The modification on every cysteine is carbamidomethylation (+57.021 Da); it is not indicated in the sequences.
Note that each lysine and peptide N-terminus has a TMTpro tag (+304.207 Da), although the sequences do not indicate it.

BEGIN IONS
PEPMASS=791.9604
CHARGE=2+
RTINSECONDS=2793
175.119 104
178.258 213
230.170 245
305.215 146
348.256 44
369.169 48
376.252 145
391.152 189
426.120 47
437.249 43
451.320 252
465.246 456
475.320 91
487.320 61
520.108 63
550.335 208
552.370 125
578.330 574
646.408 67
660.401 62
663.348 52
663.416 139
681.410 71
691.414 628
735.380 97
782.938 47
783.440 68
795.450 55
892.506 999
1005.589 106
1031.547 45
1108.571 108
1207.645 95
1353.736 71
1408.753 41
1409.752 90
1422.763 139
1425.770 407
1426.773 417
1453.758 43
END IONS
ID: CIIPNETK (tentative) or CLIPNETK (tentative)
The I/L forms fit the peaks equally well.
Observed mass: 1581.906 Da
Peaks accounted for, taking the likeliest candidate: whole tag (305.215), a1 (437.249), y1 (451.320), b1 (465.246), a2 (550.335), y2 (552.370), b2 (578.330), a3 (663.416), y3 (681.410), b3 (691.414), precursor-NH3²⁺ (783.440), y4 (795.450), y5 (892.506), y6 (1005.589), b6 (1031.547)

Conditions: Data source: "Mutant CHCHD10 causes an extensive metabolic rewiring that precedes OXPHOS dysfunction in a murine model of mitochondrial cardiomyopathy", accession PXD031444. This sample is of Mus musculus origin. Conditions of this sample: material: heart. Cleaved with trypsin. Instrument used: Orbitrap Fusion Lumos. Fragmentation used: HCD.